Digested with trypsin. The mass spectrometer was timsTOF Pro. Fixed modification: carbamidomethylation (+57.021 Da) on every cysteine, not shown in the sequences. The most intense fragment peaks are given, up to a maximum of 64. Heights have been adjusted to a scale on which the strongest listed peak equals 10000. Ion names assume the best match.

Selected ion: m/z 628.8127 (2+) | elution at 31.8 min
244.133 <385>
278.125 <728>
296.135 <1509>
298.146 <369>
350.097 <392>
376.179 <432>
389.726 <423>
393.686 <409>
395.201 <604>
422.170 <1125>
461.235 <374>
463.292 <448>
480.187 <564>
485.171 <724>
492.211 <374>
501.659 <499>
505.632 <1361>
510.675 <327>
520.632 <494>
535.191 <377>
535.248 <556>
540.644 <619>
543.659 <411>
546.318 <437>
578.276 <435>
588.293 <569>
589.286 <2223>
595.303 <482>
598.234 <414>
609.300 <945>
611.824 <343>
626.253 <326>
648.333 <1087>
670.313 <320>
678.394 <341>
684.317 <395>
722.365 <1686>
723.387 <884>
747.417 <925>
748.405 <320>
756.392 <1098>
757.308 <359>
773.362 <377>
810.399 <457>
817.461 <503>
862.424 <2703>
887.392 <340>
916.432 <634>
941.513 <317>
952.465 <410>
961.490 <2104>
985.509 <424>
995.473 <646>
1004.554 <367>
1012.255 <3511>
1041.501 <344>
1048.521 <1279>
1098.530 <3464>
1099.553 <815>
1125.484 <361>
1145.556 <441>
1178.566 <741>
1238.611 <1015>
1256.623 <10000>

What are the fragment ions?
y3 +CDK: 422.170
y4 +L: 535.248
y5 +L: 648.333
y6 +V: 747.417
y7 +D: 862.424
y8 +V: 961.490
b3 +GTH: 296.135
b4 +V: 395.201
b6 +DV: 609.300
b7 +L: 722.365
b9 +LC: 995.473
y2-H2O: 244.133
b3-H2O: 278.125
b5-H2O: 492.211
b8-H2O: 817.461
prec: 1256.623

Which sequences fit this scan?
GTHVDVLLCDK (prob. 0.99)

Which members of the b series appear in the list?
b3, b4, b6, b7 and b9.

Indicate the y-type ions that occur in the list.
y3, y4, y5, y6, y7 and y8.

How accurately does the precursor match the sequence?
Theoretical m/z = 628.8188, thus error = -9.7 ppm.

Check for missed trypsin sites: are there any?
None.